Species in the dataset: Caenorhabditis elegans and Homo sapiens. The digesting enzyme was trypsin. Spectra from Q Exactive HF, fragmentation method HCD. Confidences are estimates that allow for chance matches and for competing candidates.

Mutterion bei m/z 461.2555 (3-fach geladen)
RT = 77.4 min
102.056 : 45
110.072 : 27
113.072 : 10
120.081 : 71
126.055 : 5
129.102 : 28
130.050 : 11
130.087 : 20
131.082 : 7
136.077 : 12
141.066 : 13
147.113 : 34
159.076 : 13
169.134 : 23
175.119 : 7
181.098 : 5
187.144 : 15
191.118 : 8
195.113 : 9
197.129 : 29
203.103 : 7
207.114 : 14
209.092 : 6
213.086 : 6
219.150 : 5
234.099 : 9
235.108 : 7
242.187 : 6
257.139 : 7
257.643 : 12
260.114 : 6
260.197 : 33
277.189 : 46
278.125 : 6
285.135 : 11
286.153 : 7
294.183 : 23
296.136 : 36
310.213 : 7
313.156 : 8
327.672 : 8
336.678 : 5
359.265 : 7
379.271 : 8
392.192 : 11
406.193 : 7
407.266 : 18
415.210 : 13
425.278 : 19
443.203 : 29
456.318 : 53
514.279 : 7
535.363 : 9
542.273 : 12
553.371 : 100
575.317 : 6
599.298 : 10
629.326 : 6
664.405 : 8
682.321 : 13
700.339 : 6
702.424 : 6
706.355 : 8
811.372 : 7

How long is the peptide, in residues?
Length: 13 residues.

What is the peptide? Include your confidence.
GTHFVGTEPPVLK
Est. probability: 99%

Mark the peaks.
102.06 [imm E], 110.07 [imm H], 120.08 [imm F], 129.10 [y1-H2O], 130.09 [y1-NH3], 131.08 [a2], 141.07 [b2-H2O], 147.11 [y1], 159.08 [b2], 169.13 [int. PV-CO], 195.11 [int. PP], 197.13 [int. PV], 242.19 [y2-H2O], 257.14 [int. HF-CO], 260.20 [y2], 277.19 [y5^2], 278.13 [b3-H2O], 285.14 [int. HF], 294.18 [int. PPV], 296.14 [b3], 310.21 [int. PVL], 359.27 [y3], 406.19 [b8-H2O^2], 407.27 [int. PPVL], 415.21 [a4], 443.20 [b4], 456.32 [y4], 514.28 [a5], 542.27 [b5], 553.37 [y5], 599.30 [b6], 664.41 [y6-H2O], 700.34 [b7], 811.37 [b8-H2O]